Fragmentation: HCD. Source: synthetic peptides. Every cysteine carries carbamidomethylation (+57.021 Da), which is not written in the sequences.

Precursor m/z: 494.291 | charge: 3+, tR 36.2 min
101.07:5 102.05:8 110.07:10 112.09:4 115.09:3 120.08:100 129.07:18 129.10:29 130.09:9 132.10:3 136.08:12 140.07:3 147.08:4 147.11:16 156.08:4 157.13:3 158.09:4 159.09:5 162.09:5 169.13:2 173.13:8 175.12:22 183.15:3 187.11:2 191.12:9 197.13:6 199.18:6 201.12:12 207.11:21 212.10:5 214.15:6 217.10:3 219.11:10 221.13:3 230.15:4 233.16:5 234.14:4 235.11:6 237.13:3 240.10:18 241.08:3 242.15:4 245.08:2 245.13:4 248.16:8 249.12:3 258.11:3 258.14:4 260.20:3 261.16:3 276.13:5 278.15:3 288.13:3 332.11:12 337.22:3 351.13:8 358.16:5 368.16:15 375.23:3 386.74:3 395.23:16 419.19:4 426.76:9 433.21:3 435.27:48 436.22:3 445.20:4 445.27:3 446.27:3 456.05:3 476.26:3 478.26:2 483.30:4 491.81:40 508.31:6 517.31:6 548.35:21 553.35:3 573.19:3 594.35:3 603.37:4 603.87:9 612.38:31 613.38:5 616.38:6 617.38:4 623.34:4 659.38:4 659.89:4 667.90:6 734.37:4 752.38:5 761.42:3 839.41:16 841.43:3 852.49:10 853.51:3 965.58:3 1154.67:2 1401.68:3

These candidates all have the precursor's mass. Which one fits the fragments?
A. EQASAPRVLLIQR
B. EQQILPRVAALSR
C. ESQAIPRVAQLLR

B, EQQILPRVAALSR. b and y ions matched to peaks: 3 for A, 11 for B and 1 for C.

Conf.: 0.99
What each peak is: imm. Q (101.07), a1 (102.05), imm. R-NH3 (112.09), y1-NH3 (158.09), y1 (175.12), b2-H2O (240.10), b2-NH3 (241.08), int VAA (242.15), y2-NH3 (245.13), b2 (258.11), b3-H2O (368.16), y3 (375.23), y7++ (386.74), y8-NH3++ (426.76), y8++ (435.27), y4 (446.27), y9-NH3++ (483.30), y9++ (491.81), y5 (517.31), y10++ (548.35), y11-H2O++ (603.37), y11-NH3++ (603.87), y11++ (612.38), y6 (616.38), y12-NH3++ (667.90), y9-NH3 (965.58)